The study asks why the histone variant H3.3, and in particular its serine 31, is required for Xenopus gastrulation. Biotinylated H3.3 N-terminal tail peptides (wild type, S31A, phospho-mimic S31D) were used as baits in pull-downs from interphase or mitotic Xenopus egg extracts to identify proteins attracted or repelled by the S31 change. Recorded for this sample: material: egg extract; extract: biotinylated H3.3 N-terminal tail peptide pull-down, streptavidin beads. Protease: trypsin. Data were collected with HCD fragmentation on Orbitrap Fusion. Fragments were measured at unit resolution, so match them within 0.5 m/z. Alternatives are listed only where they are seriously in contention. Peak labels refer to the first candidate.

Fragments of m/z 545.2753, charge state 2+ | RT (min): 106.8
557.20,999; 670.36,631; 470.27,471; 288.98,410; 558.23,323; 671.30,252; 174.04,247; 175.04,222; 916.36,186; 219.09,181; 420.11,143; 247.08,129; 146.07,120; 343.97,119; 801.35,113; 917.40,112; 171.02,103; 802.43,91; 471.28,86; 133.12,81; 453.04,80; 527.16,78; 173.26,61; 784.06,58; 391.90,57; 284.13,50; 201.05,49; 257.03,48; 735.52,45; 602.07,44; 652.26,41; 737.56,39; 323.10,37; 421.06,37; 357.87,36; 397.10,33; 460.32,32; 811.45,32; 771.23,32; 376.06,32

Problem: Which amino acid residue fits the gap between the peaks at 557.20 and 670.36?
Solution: It works out to 113.16, which fits leucine or isoleucine (L/I) (residue mass 113.08).

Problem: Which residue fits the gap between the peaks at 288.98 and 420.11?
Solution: The difference is 131.13, which corresponds to methionine (M), residue mass 131.04.

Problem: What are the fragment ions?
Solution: y1 +R 175.04; y4 +PVV 470.27; y5 +S 557.20; y6 +L 670.36; y7 +M 801.35; y8 +D 916.36; b1 +(ac)-M 174.04; b2 +D 288.98; b3 +M 420.11; y2-NH3 257.03; y6-H2O 652.26; b5-H2O 602.07; a1 146.07; b3 isotope 421.06; y4 isotope 471.28; y5 isotope 558.23; y6 isotope 671.30; y8 isotope 917.40

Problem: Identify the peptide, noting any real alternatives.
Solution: (ac)-MDMLSPVVR - 0.99

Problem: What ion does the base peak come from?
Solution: m/z 557.20 represents y5, namely the last 5 residues (SPVVR), charge 1+.